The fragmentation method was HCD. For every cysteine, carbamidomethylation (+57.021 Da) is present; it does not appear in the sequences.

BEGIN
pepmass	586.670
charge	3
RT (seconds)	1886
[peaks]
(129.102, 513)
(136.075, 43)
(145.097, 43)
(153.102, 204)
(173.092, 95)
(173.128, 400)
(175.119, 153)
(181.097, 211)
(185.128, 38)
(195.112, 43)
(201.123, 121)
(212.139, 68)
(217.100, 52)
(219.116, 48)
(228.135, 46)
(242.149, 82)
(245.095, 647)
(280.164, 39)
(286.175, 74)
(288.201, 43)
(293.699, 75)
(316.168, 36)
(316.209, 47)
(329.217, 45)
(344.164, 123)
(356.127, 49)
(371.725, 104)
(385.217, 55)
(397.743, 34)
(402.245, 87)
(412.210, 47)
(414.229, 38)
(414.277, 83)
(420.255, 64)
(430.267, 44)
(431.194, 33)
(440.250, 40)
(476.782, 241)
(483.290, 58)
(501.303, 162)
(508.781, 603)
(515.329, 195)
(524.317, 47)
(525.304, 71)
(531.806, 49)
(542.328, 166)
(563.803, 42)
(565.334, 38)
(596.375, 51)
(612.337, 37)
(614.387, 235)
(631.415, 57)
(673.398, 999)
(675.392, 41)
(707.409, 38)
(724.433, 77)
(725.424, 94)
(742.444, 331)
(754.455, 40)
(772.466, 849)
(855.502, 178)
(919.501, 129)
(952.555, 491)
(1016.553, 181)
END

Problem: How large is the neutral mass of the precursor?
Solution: 1756.988 Da. Working: subtract the proton mass 1.00728 from the m/z, then multiply by 3.

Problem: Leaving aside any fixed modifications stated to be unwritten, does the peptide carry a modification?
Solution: Yes. Modification list: oxidation on M9.

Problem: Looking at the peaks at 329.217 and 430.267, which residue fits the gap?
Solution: The residue mass of threonine (T) is 101.048, which matches the gap of 101.050.

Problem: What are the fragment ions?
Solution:
  175.119 y1 +R
  288.201 y2 +I
  402.245 y3 +N
  515.329 y4 +L
  673.398 y6 +SA
  772.466 y7 +V
  919.501 y8 +M(ox)
  1016.553 y9 +P
  508.781 y9^2
  201.123 b2 +SL
  329.217 b3 +K
  430.267 b4 +T
  501.303 b5 +A
  614.387 b6 +L
  742.444 b7 +Q
  371.725 b7^2
  420.255 b8^2 +P
  385.217 y3-NH3
  754.455 y7-H2O
  855.502 y8-CH4SO
  952.555 y9-CH4SO
  476.782 y9-CH4SO^2
  563.803 y10-H2O^2
  483.290 b5-H2O
  242.149 b5-H2O^2
  596.375 b6-H2O
  724.433 b7-H2O
  725.424 b7-NH3
  173.128 a2
  565.334 p-CH4SO^3
  145.097 internal TA-CO
  173.092 internal TA
  185.128 internal AL
  217.100 internal PM(ox)-CO
  228.135 internal LN
  245.095 internal PM(ox)
  286.175 internal TAL
  344.164 internal PM(ox)V
  431.194 internal PM(ox)VS

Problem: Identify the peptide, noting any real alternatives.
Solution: SLKTALQPM(ox)VSALNIR (0.99)

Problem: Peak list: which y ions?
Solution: y1, y2, y3, y4, y6, y7, y8 and y9.

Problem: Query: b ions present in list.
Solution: b2, b3, b4, b5, b6, b7 and b8.

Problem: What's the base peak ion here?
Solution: Ion: y6. m/z: 673.398. Corresponds to the last 6 residues (SALNIR), charge 1+.

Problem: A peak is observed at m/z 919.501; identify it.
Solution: At m/z 919.501: y8, corresponding to the last 8 residues (MVSALNIR), charge 1+.